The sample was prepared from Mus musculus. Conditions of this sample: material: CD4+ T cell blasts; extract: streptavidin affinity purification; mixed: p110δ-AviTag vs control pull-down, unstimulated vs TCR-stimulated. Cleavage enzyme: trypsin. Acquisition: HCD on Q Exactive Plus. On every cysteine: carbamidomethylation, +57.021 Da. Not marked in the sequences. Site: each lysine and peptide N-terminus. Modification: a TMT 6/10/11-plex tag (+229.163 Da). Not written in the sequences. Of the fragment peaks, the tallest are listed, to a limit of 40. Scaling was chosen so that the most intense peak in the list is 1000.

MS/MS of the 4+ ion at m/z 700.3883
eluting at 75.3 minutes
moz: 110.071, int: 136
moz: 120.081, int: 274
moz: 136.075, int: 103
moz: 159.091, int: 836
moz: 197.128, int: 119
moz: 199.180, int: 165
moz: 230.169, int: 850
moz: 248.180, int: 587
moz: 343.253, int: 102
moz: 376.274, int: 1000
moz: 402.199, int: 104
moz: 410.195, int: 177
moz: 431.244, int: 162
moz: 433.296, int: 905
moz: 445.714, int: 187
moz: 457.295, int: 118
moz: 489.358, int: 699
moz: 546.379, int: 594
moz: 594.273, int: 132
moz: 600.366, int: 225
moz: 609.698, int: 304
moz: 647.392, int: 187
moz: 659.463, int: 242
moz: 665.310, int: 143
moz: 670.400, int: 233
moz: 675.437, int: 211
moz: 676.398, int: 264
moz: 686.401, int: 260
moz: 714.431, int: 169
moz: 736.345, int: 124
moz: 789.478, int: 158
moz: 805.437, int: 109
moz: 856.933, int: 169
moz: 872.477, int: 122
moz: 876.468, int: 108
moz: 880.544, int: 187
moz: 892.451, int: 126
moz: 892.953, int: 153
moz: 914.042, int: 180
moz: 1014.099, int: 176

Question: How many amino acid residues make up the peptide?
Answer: 19 residues in total.

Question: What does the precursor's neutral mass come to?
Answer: 2797.524 Da, obtained as 4 × (m/z − 1.00728).

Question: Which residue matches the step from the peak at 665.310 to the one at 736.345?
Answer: They sit 71.035 apart, and that matches alanine (A) (residue mass 71.037).

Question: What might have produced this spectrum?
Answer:
  SNM(+31.99)AATAAFNKDALLNWLK (90%)

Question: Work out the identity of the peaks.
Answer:
- imm(F), 120.08
- imm(W), 159.09
- tag ion, 230.17
- y1, 376.27
- b2, 431.24
- y2, 489.36
- b3, 594.27
- b4, 665.31
- y3, 675.44
- b5, 736.35
- y4, 789.48
- b12++, 856.93
- b13++, 892.45
- b13++ isotope, 892.95